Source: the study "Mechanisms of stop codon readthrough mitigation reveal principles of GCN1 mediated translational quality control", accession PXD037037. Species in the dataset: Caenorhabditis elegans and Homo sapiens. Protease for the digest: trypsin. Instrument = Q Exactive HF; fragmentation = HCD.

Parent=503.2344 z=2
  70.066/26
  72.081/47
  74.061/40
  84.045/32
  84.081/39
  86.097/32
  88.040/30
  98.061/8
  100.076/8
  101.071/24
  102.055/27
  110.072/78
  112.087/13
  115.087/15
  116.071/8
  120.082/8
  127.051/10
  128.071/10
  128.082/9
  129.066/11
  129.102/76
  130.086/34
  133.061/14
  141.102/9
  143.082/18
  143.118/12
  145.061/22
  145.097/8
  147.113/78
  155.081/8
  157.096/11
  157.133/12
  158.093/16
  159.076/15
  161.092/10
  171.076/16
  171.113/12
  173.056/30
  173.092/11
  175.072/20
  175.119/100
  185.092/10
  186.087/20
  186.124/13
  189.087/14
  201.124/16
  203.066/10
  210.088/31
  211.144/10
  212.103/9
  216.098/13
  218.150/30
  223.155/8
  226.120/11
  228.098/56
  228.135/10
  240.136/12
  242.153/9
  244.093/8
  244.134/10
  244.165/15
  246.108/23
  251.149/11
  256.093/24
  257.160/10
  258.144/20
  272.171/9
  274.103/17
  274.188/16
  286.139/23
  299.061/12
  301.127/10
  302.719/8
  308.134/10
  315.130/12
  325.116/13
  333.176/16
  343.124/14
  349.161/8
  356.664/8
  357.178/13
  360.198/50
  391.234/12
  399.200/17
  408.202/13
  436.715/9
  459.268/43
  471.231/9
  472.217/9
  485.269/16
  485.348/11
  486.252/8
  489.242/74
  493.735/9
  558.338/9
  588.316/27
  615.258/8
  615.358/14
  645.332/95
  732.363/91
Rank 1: DGTSGVEGQR (99%)
Elemental formula: C38H64N14O18
Precursor mass error: +1.9 ppm
Bonds covered: 7 of 9
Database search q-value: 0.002
Measured neutral mass: 1004.454 Da
Fragment ions:
immonium V: 72.081
immonium T: 74.061
immonium E-18: 84.045
a1: 88.040
immonium Q: 101.071
immonium E: 102.055
immonium R-17: 112.087
a2: 145.061
y1-17: 158.093
b2: 173.056
y1: 175.119
a3: 246.108
b3-18: 256.093
b3: 274.103
int(GVE): 286.139
int(EGQ): 315.130
b4-18: 343.124
y3: 360.198
y8-18^2+: 408.202
y9-18^2+: 436.715
y4-18: 471.231
y4-17: 472.217
y4: 489.242
y5: 588.316
y6: 645.332
y7: 732.363